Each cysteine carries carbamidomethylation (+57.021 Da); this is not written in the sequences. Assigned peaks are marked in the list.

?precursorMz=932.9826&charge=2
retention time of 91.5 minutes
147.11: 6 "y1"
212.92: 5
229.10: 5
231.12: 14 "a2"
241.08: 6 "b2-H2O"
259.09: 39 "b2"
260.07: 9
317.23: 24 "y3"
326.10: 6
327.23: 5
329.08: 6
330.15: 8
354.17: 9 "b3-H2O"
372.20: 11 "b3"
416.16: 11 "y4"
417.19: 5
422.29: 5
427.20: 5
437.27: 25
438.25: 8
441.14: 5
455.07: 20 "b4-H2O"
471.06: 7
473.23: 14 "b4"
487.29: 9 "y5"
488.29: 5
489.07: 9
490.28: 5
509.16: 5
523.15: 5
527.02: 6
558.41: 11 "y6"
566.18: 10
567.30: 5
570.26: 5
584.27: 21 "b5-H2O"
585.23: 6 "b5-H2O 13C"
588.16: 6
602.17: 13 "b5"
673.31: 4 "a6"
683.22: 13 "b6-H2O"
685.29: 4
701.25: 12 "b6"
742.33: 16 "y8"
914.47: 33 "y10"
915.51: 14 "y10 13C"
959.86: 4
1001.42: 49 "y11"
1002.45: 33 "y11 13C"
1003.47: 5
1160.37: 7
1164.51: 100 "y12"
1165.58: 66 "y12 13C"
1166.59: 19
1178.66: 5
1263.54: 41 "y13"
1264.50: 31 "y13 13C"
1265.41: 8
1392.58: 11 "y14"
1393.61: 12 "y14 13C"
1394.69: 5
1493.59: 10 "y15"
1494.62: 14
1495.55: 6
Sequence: EEITEVYSGDIAAAVGLK (0.99)
Mods: none
Formula: C82H133N19O30
Precursor mass error: +2.2 ppm
Matched intensity: 73%

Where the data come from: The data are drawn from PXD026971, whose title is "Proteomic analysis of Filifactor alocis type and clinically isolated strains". Species of origin: Filifactor alocis. Sample conditions: material: cells; medium: fastidious anaerobe agar; time: 3 days; extract: tryptic digest (PreOmics iST). Proteolysis was carried out with trypsin. Mass spectrometer: Orbitrap Fusion. Fragmentation method: HCD. Fragment m/z values are accurate only to about 0.5.